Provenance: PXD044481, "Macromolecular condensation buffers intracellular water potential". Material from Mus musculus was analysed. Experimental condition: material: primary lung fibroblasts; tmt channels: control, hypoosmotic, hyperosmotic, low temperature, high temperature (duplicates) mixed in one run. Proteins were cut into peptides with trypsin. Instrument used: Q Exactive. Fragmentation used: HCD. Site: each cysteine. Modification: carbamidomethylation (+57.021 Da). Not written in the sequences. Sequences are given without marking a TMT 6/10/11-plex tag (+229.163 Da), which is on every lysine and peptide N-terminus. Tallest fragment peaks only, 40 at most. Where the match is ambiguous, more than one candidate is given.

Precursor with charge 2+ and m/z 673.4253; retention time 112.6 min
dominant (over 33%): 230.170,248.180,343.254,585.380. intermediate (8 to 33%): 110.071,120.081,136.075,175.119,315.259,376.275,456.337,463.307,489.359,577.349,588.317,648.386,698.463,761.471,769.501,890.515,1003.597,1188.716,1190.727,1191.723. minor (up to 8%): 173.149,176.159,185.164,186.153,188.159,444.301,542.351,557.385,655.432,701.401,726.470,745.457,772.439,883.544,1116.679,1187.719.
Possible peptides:
1. LLEIANSK	almost certain, 99%
Mods: only the fixed ones
Theoretical neutral mass: 1344.8382 Da
Mass error: -1.6 ppm
Matched intensity: 63%
Bond coverage: 7 of 7
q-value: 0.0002
Source protein: Ribosomal RNA processing protein 1 homolog B (Rrp1b, Q91YK2)
Taxon: Mus musculus
What each peak is:
230.170  intact tag
315.259  a1
343.254  b1
376.275  y1
456.337  b2
463.307  y2
557.385  a3
577.349  y3
585.380  b3
648.386  y4
698.463  b4
761.471  y5
769.501  b5
883.544  b6
890.515  y6
1003.597  y7